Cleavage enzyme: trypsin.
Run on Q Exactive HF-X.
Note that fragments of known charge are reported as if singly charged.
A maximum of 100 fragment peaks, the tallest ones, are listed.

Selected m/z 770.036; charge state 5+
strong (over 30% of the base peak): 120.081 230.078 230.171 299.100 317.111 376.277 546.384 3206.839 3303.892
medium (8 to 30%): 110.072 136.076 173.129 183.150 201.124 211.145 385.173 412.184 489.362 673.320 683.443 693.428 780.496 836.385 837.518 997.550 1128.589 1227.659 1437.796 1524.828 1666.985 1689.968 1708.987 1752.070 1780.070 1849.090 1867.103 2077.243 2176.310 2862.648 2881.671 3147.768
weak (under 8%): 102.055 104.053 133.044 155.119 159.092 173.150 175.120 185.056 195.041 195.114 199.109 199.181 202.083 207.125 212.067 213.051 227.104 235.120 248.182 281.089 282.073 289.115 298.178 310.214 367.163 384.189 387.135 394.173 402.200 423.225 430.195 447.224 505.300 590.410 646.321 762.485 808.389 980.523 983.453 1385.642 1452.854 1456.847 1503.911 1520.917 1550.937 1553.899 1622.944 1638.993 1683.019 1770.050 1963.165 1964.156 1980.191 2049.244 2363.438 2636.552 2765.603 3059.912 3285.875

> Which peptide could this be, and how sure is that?
DNSILPPLDK[TMT6plex]EK[TMT6plex]GETLLSPLVMC[Carbamidomethyl]GPHGLK[TMT6plex]
Confidence in the match: very strong, 99%

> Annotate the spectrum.
3303.892: y24, 299.100: b3-H2O, 230.171: cleaved tag, 230.078: b2, 546.384: y3, 376.277: y1, 3206.839: y23, 317.111: b3, 837.518: y6, 1128.589: y8, 997.550: y7, 683.443: y4, 412.184: b4-H2O, 1437.796: y11, 780.496: y5, 489.362: y2, 2881.671: y20, 1227.659: y9, 110.072: Imm-H, 1708.987: y25++, 183.150: LP-CO internal, 1524.828: y12, 211.145: LP internal, 173.129: SI-CO internal, 201.124: SI internal, 430.195: b4, 212.067: b2-H2O, 289.115: a3, 213.051: b2-NH3, 202.083: a2, 3285.875: y24-H2O, 133.044: Imm-C(cam), 298.178: LSP internal, 423.225: PPLD internal, 310.214: PLV internal, 102.055: Imm-E, 235.120: PH internal, 104.053: Imm-M, 980.523: y7-NH3, 207.125: PH-CO internal, 195.114: PP internal, 402.200: a4

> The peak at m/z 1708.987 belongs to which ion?
The ion at m/z 1708.987 is y25++, corresponding to the last 25 residues (LPPLDKEKGETLLSPLVMCGPHGLK), charge 2+.